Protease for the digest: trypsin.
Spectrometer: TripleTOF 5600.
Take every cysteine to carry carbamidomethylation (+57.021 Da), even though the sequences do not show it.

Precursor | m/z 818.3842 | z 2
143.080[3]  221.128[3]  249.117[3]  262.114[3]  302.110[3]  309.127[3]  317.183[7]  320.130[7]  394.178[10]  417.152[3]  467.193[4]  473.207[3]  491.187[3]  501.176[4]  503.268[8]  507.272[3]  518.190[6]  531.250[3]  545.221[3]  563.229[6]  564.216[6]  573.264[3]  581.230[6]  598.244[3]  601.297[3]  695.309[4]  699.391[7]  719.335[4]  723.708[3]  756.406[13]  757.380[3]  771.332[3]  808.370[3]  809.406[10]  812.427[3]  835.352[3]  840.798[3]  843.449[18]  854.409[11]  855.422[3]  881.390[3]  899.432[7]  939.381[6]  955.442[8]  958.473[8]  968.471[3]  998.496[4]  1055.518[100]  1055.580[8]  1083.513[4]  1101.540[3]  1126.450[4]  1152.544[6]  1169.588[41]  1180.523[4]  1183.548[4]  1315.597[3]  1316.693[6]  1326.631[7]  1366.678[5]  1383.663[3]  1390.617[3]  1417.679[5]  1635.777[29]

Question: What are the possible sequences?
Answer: SMTFNPDSGPVWAAR
Estimated probability: 0.99

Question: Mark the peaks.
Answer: 503.268 -> y4, 699.391 -> y6, 756.406 -> y7, 843.449 -> y8, 958.473 -> y9, 1055.518 -> y10, 1169.588 -> y11, 1417.679 -> y13, 320.130 -> b3, 467.193 -> b4, 581.230 -> b5, 1390.617 -> b13, 1152.544 -> y11-NH3, 563.229 -> b5-H2O, 564.216 -> b5-NH3, 143.080 -> internal AA

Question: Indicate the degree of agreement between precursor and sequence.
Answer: Theoretical m/z = 818.3828, thus error = +1.7 ppm.

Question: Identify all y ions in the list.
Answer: y4, y6, y7, y8, y9, y10, y11 and y13.

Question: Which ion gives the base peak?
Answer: m/z 1055.518 is assigned as y10, that is, the last 10 residues (PDSGPVWAAR), charge 1+.